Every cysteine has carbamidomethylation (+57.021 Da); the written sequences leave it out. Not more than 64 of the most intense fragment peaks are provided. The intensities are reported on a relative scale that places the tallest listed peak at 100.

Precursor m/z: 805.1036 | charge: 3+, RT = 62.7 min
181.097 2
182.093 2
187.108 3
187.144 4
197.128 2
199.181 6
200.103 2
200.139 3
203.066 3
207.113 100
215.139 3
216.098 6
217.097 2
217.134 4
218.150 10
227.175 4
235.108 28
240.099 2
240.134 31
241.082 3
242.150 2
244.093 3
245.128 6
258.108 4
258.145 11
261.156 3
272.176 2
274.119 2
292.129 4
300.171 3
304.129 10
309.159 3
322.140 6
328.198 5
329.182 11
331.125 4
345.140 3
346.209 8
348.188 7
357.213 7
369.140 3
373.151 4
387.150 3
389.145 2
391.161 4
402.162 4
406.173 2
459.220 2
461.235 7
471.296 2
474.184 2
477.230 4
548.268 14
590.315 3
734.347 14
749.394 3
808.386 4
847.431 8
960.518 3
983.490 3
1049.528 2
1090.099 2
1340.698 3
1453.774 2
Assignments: 199.181 internal-LI-CO, 200.103 internal-QA, 200.139 y2-H2O, 203.066 internal-SD, 207.113 a2, 216.098 internal-DQ-CO, 217.097 b2-H2O, 217.134 internal-PF-CO, 218.150 y2, 227.175 internal-LI, 235.108 b2, 244.093 internal-DQ, 245.128 internal-PF, 272.176 internal-LW-CO, 274.119 internal-WS, 300.171 internal-LW, 304.129 b3-H2O, 322.140 b3, 328.198 y3-H2O, 329.182 y3-NH3, 331.125 internal-SDQ, 346.209 y3, 389.145 internal-WSD, 391.161 b4-H2O, 402.162 internal-SDQA, 461.235 y4, 471.296 internal-PFLI, 548.268 y5, 734.347 y6, 847.431 y7, 960.518 y8, 983.490 b9, 1090.099 y19++, 1340.698 b12, 1453.774 b13
Likeliest peptide: SFSSFSALRPFLIILWSDQAK
Certainty: near certain, 99%
Modified residues: none | Elemental formula: C115H173N27O30 | Share of listed intensity explained: 70% | Neutral mass: 2412.289 Da | Stretches of unproven order: S1-F2, S4-R9, P10-L12, A20-K21

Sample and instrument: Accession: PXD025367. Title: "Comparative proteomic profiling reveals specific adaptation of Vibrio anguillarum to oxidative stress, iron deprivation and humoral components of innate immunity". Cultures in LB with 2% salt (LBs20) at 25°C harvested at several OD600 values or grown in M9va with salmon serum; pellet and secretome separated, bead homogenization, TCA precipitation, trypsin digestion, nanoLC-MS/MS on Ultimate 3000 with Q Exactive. Experimental condition: organism: Vibrio anguillarum. The protein sample was treated with trypsin for digestion. Precursors were fragmented using HCD; instrument: Q Exactive.